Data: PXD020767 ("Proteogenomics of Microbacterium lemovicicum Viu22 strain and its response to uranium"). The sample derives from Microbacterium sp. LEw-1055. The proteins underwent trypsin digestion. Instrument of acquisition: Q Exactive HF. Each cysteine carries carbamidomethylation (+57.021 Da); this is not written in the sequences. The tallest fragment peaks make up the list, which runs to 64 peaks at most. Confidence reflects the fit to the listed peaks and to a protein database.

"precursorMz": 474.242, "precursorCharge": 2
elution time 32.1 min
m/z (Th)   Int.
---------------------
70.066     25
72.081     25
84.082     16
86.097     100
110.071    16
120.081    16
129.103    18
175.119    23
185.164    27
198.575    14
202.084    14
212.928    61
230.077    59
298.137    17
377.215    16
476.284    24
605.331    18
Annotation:
175.119	y1 +R
377.215	y3 +TT
476.284	y4 +V
605.331	y5 +E
230.077	b2 +DN
202.084	a2
72.081	imm. V
86.097	imm. L/I
Match: DNLEVTTR
Estimated confidence: 99%
Calculated mass: 946.4720 Da | Matched intensity: 57% | Backbone bonds with an ion: 5 of 7 | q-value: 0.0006 | Neutral mass: 946.469 Da